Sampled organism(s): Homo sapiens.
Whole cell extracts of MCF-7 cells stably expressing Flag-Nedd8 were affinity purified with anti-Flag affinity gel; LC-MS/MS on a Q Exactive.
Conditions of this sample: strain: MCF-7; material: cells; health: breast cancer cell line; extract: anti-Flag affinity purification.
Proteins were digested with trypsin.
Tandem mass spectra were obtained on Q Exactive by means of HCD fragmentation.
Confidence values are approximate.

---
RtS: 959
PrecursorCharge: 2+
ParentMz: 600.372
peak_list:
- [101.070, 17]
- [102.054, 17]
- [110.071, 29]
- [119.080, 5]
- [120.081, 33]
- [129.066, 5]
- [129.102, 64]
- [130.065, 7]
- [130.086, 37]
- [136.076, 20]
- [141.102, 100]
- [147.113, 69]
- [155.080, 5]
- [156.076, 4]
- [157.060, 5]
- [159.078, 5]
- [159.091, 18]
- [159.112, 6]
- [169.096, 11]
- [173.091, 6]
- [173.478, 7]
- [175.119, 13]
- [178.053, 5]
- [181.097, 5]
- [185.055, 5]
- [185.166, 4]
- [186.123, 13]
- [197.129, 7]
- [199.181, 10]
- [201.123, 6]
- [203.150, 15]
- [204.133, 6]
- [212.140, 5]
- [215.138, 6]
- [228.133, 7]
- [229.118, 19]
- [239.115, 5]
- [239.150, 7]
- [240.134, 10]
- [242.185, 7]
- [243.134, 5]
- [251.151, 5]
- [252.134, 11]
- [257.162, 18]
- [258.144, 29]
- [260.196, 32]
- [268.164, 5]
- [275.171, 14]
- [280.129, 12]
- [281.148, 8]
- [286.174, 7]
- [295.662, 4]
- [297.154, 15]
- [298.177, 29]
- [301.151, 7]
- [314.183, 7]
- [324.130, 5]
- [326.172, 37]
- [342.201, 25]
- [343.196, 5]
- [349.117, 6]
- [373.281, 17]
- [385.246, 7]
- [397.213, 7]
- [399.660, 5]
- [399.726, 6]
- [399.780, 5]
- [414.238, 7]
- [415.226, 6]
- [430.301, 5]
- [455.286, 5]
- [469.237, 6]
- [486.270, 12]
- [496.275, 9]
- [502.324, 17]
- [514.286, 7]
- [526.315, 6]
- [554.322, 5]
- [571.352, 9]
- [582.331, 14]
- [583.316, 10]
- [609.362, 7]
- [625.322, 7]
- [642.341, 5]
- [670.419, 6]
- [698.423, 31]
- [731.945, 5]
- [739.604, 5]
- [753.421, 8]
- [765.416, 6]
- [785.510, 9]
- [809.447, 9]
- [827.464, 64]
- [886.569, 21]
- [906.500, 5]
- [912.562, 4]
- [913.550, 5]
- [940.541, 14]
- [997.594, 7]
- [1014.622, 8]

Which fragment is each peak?
147.113 y1 +K, 260.196 y2 +L, 373.281 y3 +L, 502.324 y4 +E, 257.162 b2 +QK, 698.423 b6, 827.464 b7 +E, 414.238 b7++, 940.541 b8 +L, 129.102 y1-H2O, 130.086 y1-NH3, 242.185 y2-H2O, 239.150 b2-H2O, 240.134 b2-NH3, 809.447 b7-H2O, 101.070 a1, 102.054 Imm-E

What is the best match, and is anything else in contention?
QKSIQIELLK
Confidence: 95%

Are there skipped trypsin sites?
1 missed, following K2.

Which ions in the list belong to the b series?
b2, b6, b7 and b8.

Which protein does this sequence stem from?
Leucine-rich repeat and coiled-coil domain-containing protein 1 (LRRCC1, Q9C099), residues 733 to 742.

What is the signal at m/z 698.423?
Assignment for m/z 698.423: b6, i.e. the first 6 residues (QKSIQI), charge 1+.